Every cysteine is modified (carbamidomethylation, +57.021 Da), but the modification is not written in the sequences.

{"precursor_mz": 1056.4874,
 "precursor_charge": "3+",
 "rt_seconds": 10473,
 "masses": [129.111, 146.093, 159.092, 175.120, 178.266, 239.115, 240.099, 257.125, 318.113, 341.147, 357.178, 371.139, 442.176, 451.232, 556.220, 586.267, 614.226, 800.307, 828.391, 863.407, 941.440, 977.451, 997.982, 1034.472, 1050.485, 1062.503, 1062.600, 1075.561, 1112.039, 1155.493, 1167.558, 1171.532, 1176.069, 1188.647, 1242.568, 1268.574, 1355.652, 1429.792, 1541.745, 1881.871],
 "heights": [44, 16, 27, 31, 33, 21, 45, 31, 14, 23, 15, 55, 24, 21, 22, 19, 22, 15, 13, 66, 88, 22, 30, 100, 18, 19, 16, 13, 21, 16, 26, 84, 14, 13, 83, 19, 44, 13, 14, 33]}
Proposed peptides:
1. QQMADGWQVELPENWLAHGNPWEFER, probability 99%
PTMs: none; Theoretical neutral mass: 3166.4356 Da; Backbone bonds with an ion: 16 of 25; Protein's organism: Rhizobium etli; Observed mass: 3166.440 Da
What each peak is: 175.120 is y1, 451.232 is y3, 863.407 is y6, 977.451 is y7, 1034.472 is y8, 1171.532 is y9, 586.267 is y9++, 1242.568 is y10, 1355.652 is y11, 1541.745 is y12, 828.391 is y13++, 1881.871 is y15, 941.440 is y15++, 997.982 is y16++, 1062.503 is y17++, 1112.039 is y18++, 1176.069 is y19++, 257.125 is b2, 1167.558 is y19-NH3++, 239.115 is b2-H2O, 240.099 is b2-NH3, 371.139 is b3-NH3, 442.176 is b4-NH3, 556.220 is b5-H2O, 614.226 is b6-NH3, 800.307 is b7-NH3, 1155.493 is b10-H2O, 1268.574 is b11-H2O, 1050.485 is p-H2O+++, 318.113 is internal-MAD, 341.147 is internal-PEN, 357.178 is internal-QVE, 159.092 is W immonium

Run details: Organism of origin: Rhizobium etli CFN 42. The proteins underwent trypsin digestion. Which instrument and fragmentation? LTQ and HCD.